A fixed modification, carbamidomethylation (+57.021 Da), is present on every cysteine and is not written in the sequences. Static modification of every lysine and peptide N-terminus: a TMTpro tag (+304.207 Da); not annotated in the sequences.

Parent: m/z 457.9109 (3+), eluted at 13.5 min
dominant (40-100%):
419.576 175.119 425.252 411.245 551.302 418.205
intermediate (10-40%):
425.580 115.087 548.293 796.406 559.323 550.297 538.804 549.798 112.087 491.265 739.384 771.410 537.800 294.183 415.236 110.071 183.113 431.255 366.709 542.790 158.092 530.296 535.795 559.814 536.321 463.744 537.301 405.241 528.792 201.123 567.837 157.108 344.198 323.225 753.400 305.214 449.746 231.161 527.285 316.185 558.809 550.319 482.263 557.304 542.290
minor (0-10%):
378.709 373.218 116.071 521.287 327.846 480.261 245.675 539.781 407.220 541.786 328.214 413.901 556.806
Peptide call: RGS(+79.97)LRGGER (99%)
Mods: phosphorylation on S3 | Chemical formula: C46[13C]7H96N19[15N]2O19P | Calculated monoisotopic mass: 1370.7105 Da | Matched intensity: 26% | Bond coverage: 4 of 8 | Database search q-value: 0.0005 | Protein match: Plexin-B1 (PLXNB1, O43157) | Organism: Homo sapiens | Observed mass: 1370.711 Da | Residues the ladder does not order: G2-S3, L4-R5, G6-E8
Peak assignments:
imm R-NH3 112.087
y1-H2O+ 157.108
y1-NH3+ 158.092
y1+ 175.119
b1++ 231.161
b3-H3PO4++ 294.183
whole tag 305.214
y6++ 344.198
y7-H3PO4++ 378.709
y8-H3PO4++ 407.220
y4+ 418.205
parent-H3PO4+++ 425.252
b8-H3PO4++ 550.319

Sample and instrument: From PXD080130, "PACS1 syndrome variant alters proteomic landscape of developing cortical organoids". Sample organism: Homo sapiens. Conditions of this sample: material: cortical organoids. Protease for the digest: trypsin. Instrument: Orbitrap Fusion Lumos (fragmentation by HCD).